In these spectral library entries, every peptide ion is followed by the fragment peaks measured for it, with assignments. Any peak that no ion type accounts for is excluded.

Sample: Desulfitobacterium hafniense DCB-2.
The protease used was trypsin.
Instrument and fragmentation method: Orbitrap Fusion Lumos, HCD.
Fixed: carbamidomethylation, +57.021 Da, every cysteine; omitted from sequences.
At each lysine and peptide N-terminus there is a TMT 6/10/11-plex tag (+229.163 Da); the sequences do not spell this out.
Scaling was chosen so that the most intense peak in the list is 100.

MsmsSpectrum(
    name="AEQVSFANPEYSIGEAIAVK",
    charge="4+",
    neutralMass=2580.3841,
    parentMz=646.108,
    data={102.06: (5.74, "Imm-E"), 120.08: (41.50, "Imm-F"), 136.08: (9.31, "Imm-Y"), 157.13: (7.59, "internal AI-CO"), 185.13: (5.10, "internal AI"), 187.07: (12.43, "internal GE"), 199.11: (11.74, "internal PE-CO"), 212.10: (5.95, "internal NP"), 227.10: (33.76, "internal PE"), 230.17: (23.55, "cleaved tag"), 258.11: (7.02, "internal EQ"), 301.21: (7.56, "b1+"), 341.15: (5.07, "internal NPE"), 376.28: (83.01, "y1+"), 390.17: (15.20, "internal PEY"), 430.25: (17.91, "b2+"), 475.35: (75.68, "y2+"), 477.20: (7.60, "internal PEYS"), 530.32: (7.78, "a3+"), 546.39: (100.00, "y3+"), 558.31: (52.29, "b3+"), 629.39: (10.23, "a4+"), 657.38: (36.96, "b4+"), 659.47: (18.05, "y4+"), 726.40: (43.02, "b5-H2O+"), 730.51: (10.36, "y5+"), 744.41: (46.26, "b5+"), 863.49: (8.24, "a6+"), 873.47: (10.97, "b6-H2O+"), 891.48: (24.46, "b6+"), 916.57: (13.75, "y7+"), 962.52: (36.35, "b7+"), 1048.57: (5.51, "a8+"), 1059.54: (10.26, "b8-NH3+"), 1076.56: (50.24, "b8+"), 1116.69: (4.07, "y9+"), 1302.66: (5.21, "b10+")}
)
ID confidence: 99%

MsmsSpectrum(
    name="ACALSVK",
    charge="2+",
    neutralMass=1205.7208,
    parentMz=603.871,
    data={204.08: (3.89, "internal CA-CO"), 230.17: (100.00, "cleaved tag"), 232.08: (7.48, "internal CA"), 273.21: (17.15, "a1+"), 301.21: (23.08, "b1+"), 345.16: (4.31, "internal CAL"), 376.28: (33.37, "y1+"), 433.25: (13.71, "a2+"), 461.24: (32.57, "b2+"), 475.35: (14.29, "y2+"), 504.28: (18.64, "a3+"), 532.28: (37.82, "b3+"), 562.38: (27.81, "y3+"), 617.37: (11.11, "a4+"), 645.36: (33.89, "b4+"), 675.47: (14.61, "y4+"), 704.40: (4.80, "a5+"), 714.39: (9.64, "b5-H2O+"), 732.40: (34.23, "b5+"), 746.50: (9.93, "y5+"), 803.47: (5.05, "a6+"), 813.45: (8.26, "b6-H2O+"), 831.47: (10.64, "b6+"), 906.53: (16.89, "y6+")}
)
ID confidence: 99%

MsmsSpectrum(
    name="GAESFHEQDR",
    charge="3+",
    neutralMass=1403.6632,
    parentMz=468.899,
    data={102.06: (4.69, "Imm-E"), 110.07: (100.00, "Imm-H"), 112.09: (3.88, "Imm-R-NH3"), 120.08: (58.35, "Imm-F"), 158.09: (9.20, "y1-NH3+"), 175.12: (50.73, "y1+"), 230.17: (7.01, "cleaved tag"), 239.12: (6.16, "internal HE-CO"), 240.10: (7.55, "internal EQ-H2O"), 244.09: (2.04, "internal QD"), 249.10: (3.95, "internal HE-H2O"), 257.14: (2.41, "internal FH-CO"), 258.11: (3.24, "internal EQ"), 267.11: (12.05, "internal HE"), 273.12: (9.35, "y2-NH3+"), 285.14: (4.84, "internal FH"), 287.19: (8.38, "b1+"), 290.15: (7.36, "y2+"), 330.24: (11.74, "a2+"), 342.66: (29.88, "y5++"), 358.23: (27.56, "b2+"), 377.16: (4.07, "internal HEQ-H2O"), 395.17: (1.99, "internal HEQ"), 400.20: (3.94, "y3-H2O+"), 401.18: (7.60, "y3-NH3+"), 418.21: (36.11, "y3+"), 429.72: (3.74, "b6++"), 459.28: (17.87, "a3+"), 487.28: (71.04, "b3+"), 494.25: (2.75, "b7++"), 510.20: (6.17, "internal HEQD"), 529.24: (15.10, "y4-H2O+"), 530.22: (3.46, "y4-NH3+"), 546.31: (28.56, "a4+"), 547.25: (85.30, "y4+"), 556.30: (22.62, "b4-H2O+"), 574.31: (96.92, "b4+"), 667.28: (4.55, "y5-NH3+"), 684.31: (44.12, "y5+"), 693.38: (50.15, "a5+"), 703.37: (9.38, "b5-H2O+"), 721.38: (39.87, "b5+"), 831.38: (6.96, "y6+"), 918.41: (7.87, "y7+"), 1047.46: (2.52, "y8+")}
)
ID confidence: 99%

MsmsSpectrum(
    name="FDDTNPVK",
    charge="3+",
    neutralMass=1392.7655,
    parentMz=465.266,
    data={120.08: (10.66, "Imm-F"), 230.17: (72.66, "cleaved tag"), 286.70: (6.91, "y3++"), 376.28: (100.00, "y1+"), 475.35: (18.37, "y2+"), 492.27: (10.71, "b2+"), 572.40: (16.06, "y3+"), 607.30: (18.22, "b3+"), 708.34: (6.32, "b4+"), 822.39: (8.45, "b5+")}
)
ID confidence: 99%